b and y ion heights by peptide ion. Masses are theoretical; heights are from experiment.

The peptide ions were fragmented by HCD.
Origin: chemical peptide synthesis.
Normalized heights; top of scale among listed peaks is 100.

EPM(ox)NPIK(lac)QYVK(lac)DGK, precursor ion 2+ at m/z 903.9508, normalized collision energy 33
1. 147.113/32 y(1)
2. 204.134/60 y(2)
3. 227.103/7 b(2)
4. 319.161/53 y(3)
5. 519.277/95 y(4)
6. 618.346/38 y(5)
7. 660.364/19 y(10) 2+
8. 781.409/63 y(6)
9. 909.468/51 y(7)
10. 1109.584/100 y(8)
11. 1222.668/20 y(9)
12. 1319.721/78 y(10)
13. 1433.763/10 y(11)

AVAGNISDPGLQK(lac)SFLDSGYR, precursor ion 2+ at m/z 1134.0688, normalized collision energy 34
1. 171.113/12 b(2)
2. 175.119/14 y(1)
3. 242.150/5 b(3)
4. 299.171/4 b(4)
5. 338.182/3 y(2)
6. 395.204/5 y(3)
7. 413.214/10 b(5)
8. 482.236/49 y(4)
9. 526.298/10 b(6)
10. 597.263/11 y(5)
11. 710.347/7 y(6)
12. 728.357/3 b(8)
13. 770.394/10 y(13) 2+
14. 825.410/1 b(9)
15. 857.415/9 y(7)
16. 944.447/22 y(8)
17. 1144.563/20 y(9)
18. 1272.622/16 y(10)
19. 1385.706/6 y(11)
20. 1442.727/6 y(12)
21. 1539.780/100 y(13)
22. 1654.807/7 y(14)
23. 1741.839/16 y(15)
24. 1854.923/1 y(16)

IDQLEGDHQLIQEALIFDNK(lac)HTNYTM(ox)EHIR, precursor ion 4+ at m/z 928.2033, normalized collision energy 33
1. 175.119/35 y(1)
2. 229.118/29 b(2)
3. 288.203/15 y(2)
4. 357.177/79 b(3)
5. 425.262/25 y(3)
6. 470.261/14 b(4)
7. 518.738/13 b(9) 2+
8. 554.305/8 y(4)
9. 575.280/22 b(10) 2+
10. 599.304/6 b(5)
11. 631.822/8 b(11) 2+
12. 659.304/21 y(10) 2+
13. 695.852/19 b(12) 2+
14. 701.340/10 y(5)
15. 759.362/9 y(11) 2+
16. 760.373/43 b(13) 2+
17. 795.892/17 b(14) 2+
18. 802.388/23 y(6)
19. 816.383/34 y(12) 2+
20. 873.897/36 y(13) 2+
21. 908.411/13 b(8)
22. 947.431/100 y(14) 2+
23. 965.451/13 y(7)
24. 1003.973/64 y(15) 2+
25. 1036.469/58 b(9)
26. 1060.515/57 y(16) 2+
27. 1079.494/32 y(8)
28. 1080.851/5 y(26) 3+
29. 1096.034/32 y(17) 2+
30. 1097.045/33 b(19) 2+
31. 1118.546/13 y(27) 3+
32. 1149.553/89 b(10)
33. 1160.555/25 y(18) 2+
34. 1180.542/45 y(9)
35. 1199.574/9 y(29) 3+
36. 1224.584/8 y(19) 2+
37. 1262.638/68 b(11)
38. 1281.126/10 y(20) 2+
39. 1317.600/39 y(10)
40. 1390.696/12 b(12)
41. 1519.739/7 b(13)
42. 1590.776/14 b(14)

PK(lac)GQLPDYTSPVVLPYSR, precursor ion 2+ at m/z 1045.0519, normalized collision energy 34
1. 175.119/31 y(1)
2. 298.176/32 b(2)
3. 355.198/25 b(3)
4. 483.256/44 b(4)
5. 522.267/36 y(4)
6. 596.340/20 b(5)
7. 635.351/14 y(5)
8. 734.420/10 y(6)
9. 930.541/14 y(8)
10. 1017.573/13 y(9)
11. 1118.620/17 y(10)
12. 1281.684/27 y(11)
13. 1493.763/100 y(13)
14. 1606.848/13 y(14)
15. 1791.928/15 y(16)

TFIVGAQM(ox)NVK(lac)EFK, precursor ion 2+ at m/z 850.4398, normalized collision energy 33
1. 147.113/7 y(1)
2. 249.123/100 b(2)
3. 294.181/12 y(2)
4. 362.207/29 b(3)
5. 423.224/6 y(3)
6. 461.276/1 b(4)
7. 556.276/1 y(8) 2+
8. 589.334/1 b(6)
9. 591.795/1 y(9) 2+
10. 620.306/1 y(10) 2+
11. 623.340/24 y(4)
12. 669.840/4 y(11) 2+
13. 722.408/5 y(5)
14. 836.451/11 y(6)
15. 983.487/9 y(7)
16. 1077.540/2 b(10)
17. 1111.545/6 y(8)
18. 1182.582/5 y(9)
19. 1239.604/33 y(10)
20. 1338.672/12 y(11)
21. 1451.756/3 y(12)

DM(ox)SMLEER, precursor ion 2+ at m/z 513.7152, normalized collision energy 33
1. 175.119/36 y(1)
2. 263.070/22 b(2)
3. 304.162/27 y(2)
4. 350.102/9 b(3)
5. 433.204/22 y(3)
6. 546.288/39 y(4)
7. 677.329/31 y(5)
8. 764.361/100 y(6)

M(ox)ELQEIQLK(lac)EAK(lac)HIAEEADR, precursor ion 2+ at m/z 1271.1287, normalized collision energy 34
1. 175.119/77 y(1)
2. 277.085/81 b(2)
3. 361.183/21 y(3)
4. 390.169/97 b(3)
5. 490.226/56 y(4)
6. 518.228/28 b(4)
7. 647.271/25 b(5)
8. 690.305/100 y(6)
9. 803.389/31 y(7)
10. 940.448/93 y(8)
11. 1140.564/46 y(9)
12. 1211.601/56 y(10)
13. 1340.644/45 y(11)
14. 1540.760/86 y(12)
15. 1653.844/49 y(13)

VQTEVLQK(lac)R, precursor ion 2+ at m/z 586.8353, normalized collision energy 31
1. 175.119/18 y(1)
2. 228.134/52 b(2)
3. 308.692/1 y(4) 2+
4. 329.182/5 b(3)
5. 375.235/15 y(2)
6. 458.225/6 b(4)
7. 503.294/20 y(3)
8. 557.293/1 b(5)
9. 616.378/40 y(4)
10. 715.446/23 y(5)
11. 844.489/30 y(6)
12. 945.536/100 y(7)
13. 1073.595/2 y(8)

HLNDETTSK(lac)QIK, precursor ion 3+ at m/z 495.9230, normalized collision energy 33
1. 147.113/100 y(1)
2. 251.150/36 b(2)
3. 260.197/36 y(2)
4. 338.205/5 y(5) 2+
5. 365.193/10 b(3)
6. 388.255/12 y(3)
7. 480.220/74 b(4)
8. 588.372/26 y(4)
9. 609.263/51 b(5)
10. 675.404/72 y(5)
11. 710.310/9 b(6)
12. 776.451/46 y(6)
13. 877.499/15 y(7)

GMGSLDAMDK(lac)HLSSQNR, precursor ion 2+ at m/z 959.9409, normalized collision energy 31
1. 175.119/23 y(1)
2. 189.069/25 b(2)
3. 246.091/12 b(3)
4. 289.162/22 y(2)
5. 333.123/25 b(4)
6. 417.220/11 y(3)
7. 446.207/4 b(5)
8. 504.252/35 y(4)
9. 521.275/8 y(8) 2+
10. 561.234/5 b(6)
11. 578.789/6 y(9) 2+
12. 591.284/100 y(5)
13. 608.260/2 b(11) 2+
14. 632.271/11 b(7)
15. 644.309/5 y(10) 2+
16. 679.828/30 y(11) 2+
17. 704.369/53 y(6)
18. 708.318/1 b(13) 2+
19. 737.341/10 y(12) 2+
20. 763.311/2 b(8)
21. 793.883/10 y(13) 2+
22. 837.399/8 y(14) 2+
23. 841.427/62 y(7)
24. 865.910/19 y(15) 2+
25. 878.338/6 b(9)
26. 931.430/3 y(16) 2+
27. 1041.544/49 y(8)
28. 1078.454/2 b(10)
29. 1156.571/37 y(9)
30. 1215.513/17 b(11)
31. 1287.611/29 y(10)
32. 1328.597/12 b(12)
33. 1358.648/18 y(11)
34. 1415.629/3 b(13)
35. 1473.675/39 y(12)
36. 1586.759/4 y(13)
37. 1630.720/1 b(15)
38. 1673.791/2 y(14)
39. 1730.813/2 y(15)